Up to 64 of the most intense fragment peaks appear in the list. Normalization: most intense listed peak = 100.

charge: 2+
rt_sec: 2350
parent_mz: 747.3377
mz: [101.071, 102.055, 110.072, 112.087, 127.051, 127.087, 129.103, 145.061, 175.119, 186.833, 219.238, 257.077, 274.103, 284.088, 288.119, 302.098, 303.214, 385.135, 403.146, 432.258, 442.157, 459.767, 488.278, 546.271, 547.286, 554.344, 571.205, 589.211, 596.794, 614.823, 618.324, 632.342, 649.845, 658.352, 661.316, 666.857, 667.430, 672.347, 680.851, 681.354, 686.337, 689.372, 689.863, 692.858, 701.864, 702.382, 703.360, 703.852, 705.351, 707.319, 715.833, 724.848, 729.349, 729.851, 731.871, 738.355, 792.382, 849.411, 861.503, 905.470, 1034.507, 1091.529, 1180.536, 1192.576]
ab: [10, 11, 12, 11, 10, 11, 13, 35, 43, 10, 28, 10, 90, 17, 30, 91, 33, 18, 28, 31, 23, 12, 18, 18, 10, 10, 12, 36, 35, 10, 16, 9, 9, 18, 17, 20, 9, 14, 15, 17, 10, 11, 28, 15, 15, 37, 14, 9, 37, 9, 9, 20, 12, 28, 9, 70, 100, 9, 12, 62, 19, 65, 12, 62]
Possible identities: {"(+57.02)-DETGELSSADEKR": "50%", "D(+57.02)ETGELSSADEKR": "35%"}
Protein's organism: Homo sapiens
Identified fragments under the best match: 102.055 = immonium E, 112.087 = immonium R-NH3, 145.061 = a1, 175.119 = y1, 274.103 = a2, 284.088 = b2-H2O, 288.119 = internal ETG, 302.098 = b2, 303.214 = y2, 385.135 = b3-H2O, 403.146 = b3, 432.258 = y3, 442.157 = b4-H2O, 546.271 = y10^2, 547.286 = y4, 571.205 = b5-H2O, 589.211 = b5, 596.794 = y11^2, 618.324 = y5, 661.316 = y12^2, 705.351 = y6, 792.382 = y7, 905.470 = y8, 1034.507 = y9, 1091.529 = y10, 1192.576 = y11

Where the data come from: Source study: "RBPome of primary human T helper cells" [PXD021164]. Sample organism: Homo sapiens. Conditions of this sample: material: CD4+ T helper cells (TH0 culture); treatment: UV crosslinking; extract: oligo-dT RNA interactome capture eluate, RNase treated. Protease: trypsin. Data were collected with HCD fragmentation on Q Exactive HF.